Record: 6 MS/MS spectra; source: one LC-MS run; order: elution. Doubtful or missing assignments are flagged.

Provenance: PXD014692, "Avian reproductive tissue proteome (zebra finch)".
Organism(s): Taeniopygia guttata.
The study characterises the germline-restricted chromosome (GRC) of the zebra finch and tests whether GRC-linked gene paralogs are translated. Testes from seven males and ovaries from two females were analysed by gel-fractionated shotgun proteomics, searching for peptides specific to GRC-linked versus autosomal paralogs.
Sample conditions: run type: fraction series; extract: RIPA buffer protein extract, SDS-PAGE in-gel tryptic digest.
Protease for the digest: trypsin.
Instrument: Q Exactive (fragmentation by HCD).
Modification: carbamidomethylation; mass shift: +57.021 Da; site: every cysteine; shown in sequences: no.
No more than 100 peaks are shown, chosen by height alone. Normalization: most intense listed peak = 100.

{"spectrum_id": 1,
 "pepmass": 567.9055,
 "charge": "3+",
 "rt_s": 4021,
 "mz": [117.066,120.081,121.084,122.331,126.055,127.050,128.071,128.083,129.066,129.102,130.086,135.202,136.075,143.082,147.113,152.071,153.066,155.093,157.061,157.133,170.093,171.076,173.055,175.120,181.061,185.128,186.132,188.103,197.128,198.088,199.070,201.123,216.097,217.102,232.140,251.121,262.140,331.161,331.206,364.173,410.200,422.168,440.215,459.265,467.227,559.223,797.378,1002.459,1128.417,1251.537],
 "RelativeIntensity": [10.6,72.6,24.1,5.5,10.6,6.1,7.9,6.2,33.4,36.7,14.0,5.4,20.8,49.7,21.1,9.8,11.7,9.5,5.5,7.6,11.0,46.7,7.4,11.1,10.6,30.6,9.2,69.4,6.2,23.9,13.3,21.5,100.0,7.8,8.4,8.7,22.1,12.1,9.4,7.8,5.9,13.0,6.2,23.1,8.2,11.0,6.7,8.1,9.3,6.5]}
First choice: not identified

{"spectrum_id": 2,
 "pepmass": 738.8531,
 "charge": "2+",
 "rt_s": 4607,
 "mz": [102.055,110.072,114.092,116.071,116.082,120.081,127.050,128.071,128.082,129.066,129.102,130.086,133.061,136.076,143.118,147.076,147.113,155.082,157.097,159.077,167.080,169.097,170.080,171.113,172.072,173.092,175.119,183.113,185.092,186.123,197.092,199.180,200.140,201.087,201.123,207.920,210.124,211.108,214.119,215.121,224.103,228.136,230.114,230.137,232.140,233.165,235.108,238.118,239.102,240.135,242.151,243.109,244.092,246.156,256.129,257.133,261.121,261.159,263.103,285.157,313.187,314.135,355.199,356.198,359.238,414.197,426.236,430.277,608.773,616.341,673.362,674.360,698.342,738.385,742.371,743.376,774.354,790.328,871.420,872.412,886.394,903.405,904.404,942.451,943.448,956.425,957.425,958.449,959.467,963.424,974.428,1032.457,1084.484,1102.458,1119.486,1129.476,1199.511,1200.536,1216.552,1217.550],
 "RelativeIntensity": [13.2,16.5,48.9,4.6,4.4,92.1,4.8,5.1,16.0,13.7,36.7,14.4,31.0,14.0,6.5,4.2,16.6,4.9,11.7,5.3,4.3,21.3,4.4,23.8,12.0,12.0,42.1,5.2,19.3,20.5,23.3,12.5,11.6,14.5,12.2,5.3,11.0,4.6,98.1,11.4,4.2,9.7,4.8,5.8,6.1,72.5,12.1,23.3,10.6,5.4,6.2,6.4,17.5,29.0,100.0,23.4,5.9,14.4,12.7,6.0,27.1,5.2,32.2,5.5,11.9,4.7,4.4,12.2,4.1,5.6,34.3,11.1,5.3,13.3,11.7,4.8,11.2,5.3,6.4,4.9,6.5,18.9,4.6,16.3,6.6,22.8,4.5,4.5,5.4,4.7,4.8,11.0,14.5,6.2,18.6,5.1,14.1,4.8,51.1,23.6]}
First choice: FLPSELRDEEQN
Confidence in the match: 0.95
Peak identities: 133.061 -> y1, 261.121 -> y2, 790.328 -> y6, 903.405 -> y7, 1032.457 -> y8, 1119.486 -> y9, 1216.552 -> y10, 608.773 -> y10++, 261.159 -> b2, 243.109 -> y2-H2O, 244.092 -> y2-NH3, 886.394 -> y7-NH3, 1102.458 -> y9-NH3, 1199.511 -> y10-NH3, 233.165 -> a2, 314.135 -> internal-PSE, 698.342 -> internal-PSELRD, 102.055 -> imm E, 120.081 -> imm F, 904.404 -> y7 isotope, 1217.550 -> y10 isotope

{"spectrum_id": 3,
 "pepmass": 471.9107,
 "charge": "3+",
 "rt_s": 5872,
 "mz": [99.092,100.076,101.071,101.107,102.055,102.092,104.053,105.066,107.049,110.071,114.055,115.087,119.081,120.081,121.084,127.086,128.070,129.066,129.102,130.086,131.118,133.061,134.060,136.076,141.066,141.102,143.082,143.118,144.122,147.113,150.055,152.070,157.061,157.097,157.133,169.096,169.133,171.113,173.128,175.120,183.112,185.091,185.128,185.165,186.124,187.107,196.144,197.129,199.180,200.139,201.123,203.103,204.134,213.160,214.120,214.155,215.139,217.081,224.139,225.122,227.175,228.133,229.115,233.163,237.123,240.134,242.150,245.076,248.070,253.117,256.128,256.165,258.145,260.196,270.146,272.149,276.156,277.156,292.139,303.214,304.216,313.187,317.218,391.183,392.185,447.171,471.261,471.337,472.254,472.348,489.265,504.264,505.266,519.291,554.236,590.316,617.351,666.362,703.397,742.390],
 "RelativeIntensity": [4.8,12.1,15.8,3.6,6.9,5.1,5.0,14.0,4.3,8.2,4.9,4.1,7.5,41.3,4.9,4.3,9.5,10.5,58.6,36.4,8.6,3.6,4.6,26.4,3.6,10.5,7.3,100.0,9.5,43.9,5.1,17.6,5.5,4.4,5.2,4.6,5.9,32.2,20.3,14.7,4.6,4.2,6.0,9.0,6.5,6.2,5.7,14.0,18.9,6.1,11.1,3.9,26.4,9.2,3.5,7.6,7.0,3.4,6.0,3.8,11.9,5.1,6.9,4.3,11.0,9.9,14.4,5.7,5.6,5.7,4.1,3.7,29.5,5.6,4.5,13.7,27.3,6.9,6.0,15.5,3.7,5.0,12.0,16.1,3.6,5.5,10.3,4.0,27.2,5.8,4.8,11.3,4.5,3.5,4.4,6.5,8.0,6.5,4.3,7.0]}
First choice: unidentified

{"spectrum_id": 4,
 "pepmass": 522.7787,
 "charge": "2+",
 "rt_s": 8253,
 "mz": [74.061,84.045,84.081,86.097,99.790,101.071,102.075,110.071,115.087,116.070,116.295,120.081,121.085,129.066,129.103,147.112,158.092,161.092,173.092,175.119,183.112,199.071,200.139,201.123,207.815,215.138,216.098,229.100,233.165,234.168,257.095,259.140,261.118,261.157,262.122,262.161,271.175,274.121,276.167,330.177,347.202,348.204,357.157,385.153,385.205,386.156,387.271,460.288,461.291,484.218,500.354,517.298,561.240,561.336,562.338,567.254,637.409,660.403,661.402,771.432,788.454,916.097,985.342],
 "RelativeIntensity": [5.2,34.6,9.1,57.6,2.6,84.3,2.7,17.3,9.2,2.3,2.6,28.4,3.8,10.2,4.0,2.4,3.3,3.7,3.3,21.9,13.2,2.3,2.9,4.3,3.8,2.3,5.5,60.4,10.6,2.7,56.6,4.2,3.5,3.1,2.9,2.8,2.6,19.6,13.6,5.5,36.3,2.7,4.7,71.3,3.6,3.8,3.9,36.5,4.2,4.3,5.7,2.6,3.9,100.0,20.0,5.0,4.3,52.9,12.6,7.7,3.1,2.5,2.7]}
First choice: unknown

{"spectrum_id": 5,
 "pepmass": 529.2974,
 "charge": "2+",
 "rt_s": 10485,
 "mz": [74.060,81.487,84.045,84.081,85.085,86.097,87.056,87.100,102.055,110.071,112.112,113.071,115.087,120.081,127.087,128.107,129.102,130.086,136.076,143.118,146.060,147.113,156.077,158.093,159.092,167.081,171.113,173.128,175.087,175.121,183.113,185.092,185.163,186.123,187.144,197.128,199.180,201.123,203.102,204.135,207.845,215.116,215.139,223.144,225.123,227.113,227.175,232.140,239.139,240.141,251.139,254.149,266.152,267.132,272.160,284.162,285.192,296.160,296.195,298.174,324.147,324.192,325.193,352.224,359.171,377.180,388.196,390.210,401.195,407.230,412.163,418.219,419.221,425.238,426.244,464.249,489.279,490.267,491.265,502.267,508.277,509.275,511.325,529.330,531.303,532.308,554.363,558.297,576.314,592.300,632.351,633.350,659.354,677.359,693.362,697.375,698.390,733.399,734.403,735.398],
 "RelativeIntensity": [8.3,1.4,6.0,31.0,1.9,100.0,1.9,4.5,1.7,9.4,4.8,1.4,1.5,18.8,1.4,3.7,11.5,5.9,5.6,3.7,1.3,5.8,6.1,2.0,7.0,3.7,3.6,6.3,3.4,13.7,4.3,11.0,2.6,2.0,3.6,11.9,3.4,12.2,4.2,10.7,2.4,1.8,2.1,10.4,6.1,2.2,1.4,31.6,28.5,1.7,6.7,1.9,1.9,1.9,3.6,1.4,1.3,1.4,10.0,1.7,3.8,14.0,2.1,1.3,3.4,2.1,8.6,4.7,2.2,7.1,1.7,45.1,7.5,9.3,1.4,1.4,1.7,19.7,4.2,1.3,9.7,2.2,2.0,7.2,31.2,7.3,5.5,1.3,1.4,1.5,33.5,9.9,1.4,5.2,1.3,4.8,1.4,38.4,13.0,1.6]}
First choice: unknown

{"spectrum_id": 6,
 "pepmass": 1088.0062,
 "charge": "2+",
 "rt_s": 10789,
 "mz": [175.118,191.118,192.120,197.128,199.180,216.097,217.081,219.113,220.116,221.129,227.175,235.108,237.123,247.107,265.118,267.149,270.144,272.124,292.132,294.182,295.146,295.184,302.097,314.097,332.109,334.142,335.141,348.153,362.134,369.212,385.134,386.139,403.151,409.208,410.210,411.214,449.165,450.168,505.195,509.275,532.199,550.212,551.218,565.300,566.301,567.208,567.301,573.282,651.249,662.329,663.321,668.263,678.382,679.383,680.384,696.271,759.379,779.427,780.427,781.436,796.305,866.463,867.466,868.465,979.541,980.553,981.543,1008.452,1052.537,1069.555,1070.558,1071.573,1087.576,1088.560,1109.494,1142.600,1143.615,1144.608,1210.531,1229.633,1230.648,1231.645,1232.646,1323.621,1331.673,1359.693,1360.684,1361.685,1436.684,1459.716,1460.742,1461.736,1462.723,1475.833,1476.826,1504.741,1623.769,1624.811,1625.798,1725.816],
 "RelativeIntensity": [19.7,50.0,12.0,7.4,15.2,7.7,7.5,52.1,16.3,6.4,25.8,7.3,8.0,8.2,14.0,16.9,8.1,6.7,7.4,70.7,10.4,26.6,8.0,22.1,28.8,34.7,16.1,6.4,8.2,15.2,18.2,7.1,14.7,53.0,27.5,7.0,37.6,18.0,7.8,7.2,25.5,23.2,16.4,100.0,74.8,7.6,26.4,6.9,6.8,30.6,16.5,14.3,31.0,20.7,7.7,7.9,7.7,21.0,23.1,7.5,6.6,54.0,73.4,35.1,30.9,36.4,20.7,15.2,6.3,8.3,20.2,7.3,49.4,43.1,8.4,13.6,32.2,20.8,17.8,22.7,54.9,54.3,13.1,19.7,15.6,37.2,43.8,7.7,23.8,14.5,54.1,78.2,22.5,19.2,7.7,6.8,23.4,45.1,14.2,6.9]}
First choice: none found
A peptide near this m/z would explain some peaks: FADDTYTESYISTIGVDFK/2 at m/z 1086.50, with 219.113 -> b2, 294.182 -> y2, 334.142 -> b3, 409.208 -> y3, 449.165 -> b4, 550.212 -> b5, 565.300 -> y5, 678.382 -> y6, 779.427 -> y7, 866.463 -> y8, 979.541 -> y9